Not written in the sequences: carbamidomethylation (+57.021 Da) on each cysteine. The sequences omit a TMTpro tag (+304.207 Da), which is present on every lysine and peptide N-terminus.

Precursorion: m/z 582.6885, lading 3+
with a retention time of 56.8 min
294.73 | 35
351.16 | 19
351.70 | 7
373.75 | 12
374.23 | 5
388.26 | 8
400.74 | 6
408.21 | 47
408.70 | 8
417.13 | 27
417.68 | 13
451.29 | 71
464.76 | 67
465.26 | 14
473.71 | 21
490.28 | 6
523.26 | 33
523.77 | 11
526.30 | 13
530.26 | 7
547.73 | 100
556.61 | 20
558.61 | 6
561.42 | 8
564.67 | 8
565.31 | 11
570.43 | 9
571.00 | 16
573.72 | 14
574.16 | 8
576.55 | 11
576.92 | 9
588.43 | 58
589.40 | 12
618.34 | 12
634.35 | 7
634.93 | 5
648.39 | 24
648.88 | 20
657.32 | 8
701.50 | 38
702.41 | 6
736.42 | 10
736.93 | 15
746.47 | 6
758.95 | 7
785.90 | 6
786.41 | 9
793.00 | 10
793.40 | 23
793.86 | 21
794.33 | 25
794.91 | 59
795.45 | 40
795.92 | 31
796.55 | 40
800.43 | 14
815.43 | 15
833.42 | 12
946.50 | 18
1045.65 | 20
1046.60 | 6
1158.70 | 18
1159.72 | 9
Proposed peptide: NAQQSLVLHK [99%]
Mods: only the fixed ones
Calculated monoisotopic mass: 1745.0445 Da
Error: -0.5 ppm
Bonds covered: 8 of 9
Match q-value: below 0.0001
Protein's organism: Streptomyces formicae
Measured neutral mass: 1745.044 Da
Marked peaks: y1 451.29, b6-H2O(2+) 464.76, y2 588.43, b5-H2O(2+) 408.21, y3 701.50, y2(2+) 294.73, b7(2+) 523.26, b5(2+) 417.13, b9(2+) 648.39, b6(2+) 473.71, b7 1045.65, b6 946.50, b8 1158.70, b8-H2O(2+) 571.00, b5-H2O 815.43, y4 800.43, b3 618.34, b5 833.42, y2 13C 589.40, y7(2+) 565.31, b8 13C 1159.72, y2-H2O 570.43, precursor-H2O(3+) 576.92, y4(2+) 400.74, y3 13C 702.41, b4 746.47, b7 13C 1046.60, b2 490.28

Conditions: organism=Streptomyces formicae. Sample conditions: material: whole-cell biomass; medium: SFM agar; time: 5 days growth. Proteins were subjected to digestion with trypsin. Acquisition details: instrument Orbitrap Eclipse, fragmentation CID. Fragment m/z values are accurate only to about 0.5.